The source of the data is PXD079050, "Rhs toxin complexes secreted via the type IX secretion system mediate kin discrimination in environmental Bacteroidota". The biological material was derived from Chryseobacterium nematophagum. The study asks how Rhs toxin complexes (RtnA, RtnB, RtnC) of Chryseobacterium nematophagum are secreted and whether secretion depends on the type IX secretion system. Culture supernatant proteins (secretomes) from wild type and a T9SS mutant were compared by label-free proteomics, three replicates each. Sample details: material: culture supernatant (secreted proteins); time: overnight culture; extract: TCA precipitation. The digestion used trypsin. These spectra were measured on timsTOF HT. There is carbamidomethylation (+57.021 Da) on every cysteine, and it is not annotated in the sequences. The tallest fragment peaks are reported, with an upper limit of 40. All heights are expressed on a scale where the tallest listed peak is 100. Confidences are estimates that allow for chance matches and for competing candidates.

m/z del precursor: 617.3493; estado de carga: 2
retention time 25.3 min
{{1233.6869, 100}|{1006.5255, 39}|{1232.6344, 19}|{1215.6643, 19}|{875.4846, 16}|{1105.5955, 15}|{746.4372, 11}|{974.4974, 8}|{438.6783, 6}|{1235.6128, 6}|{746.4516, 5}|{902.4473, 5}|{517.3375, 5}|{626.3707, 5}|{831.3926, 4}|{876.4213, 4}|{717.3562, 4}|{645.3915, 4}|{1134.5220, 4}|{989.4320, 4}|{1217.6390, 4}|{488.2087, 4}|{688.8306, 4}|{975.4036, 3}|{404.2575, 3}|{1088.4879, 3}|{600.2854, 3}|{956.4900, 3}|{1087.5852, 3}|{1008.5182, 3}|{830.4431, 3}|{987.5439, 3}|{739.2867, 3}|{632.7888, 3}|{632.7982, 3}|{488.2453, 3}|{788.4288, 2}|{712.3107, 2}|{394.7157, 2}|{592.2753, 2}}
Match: KVMETQIGSIK [very strong]
Molecular formula: C53H96N14O17S; Theoretical neutral mass: 1232.6799 Da; Mass error: +3.4 ppm; Intensity explained: 63%; Backbone bonds with an ion: 9 of 10; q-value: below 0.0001; Protein: L-glutamate gamma-semialdehyde dehydrogenase (pruA, A0A3M7LAH3); Taxon: Chryseobacterium nematophagum; Observed mass: 1232.684 Da
Fragment matches:
{{1233.6869, 100} p|{1006.5255, 39} y9|{1232.6344, 19} none|{1215.6643, 19} none|{875.4846, 16} y8|{1105.5955, 15} y10|{746.4372, 11} y7|{974.4974, 8} b9|{438.6783, 6} none|{1235.6128, 6} none|{746.4516, 5} none|{902.4473, 5} none|{517.3375, 5} y5|{626.3707, 5} none|{831.3926, 4} none|{876.4213, 4} none|{717.3562, 4} b6|{645.3915, 4} y6|{1134.5220, 4} none|{989.4320, 4} none|{1217.6390, 4} none|{488.2087, 4} none|{688.8306, 4} none|{975.4036, 3} none|{404.2575, 3} y4|{1088.4879, 3} none|{600.2854, 3} none|{956.4900, 3} b9-H2O|{1087.5852, 3} b10|{1008.5182, 3} none|{830.4431, 3} b7|{987.5439, 3} none|{739.2867, 3} none|{632.7888, 3} none|{632.7982, 3} none|{488.2453, 3} b4|{788.4288, 2} none|{712.3107, 2} none|{394.7157, 2} none|{592.2753, 2} none}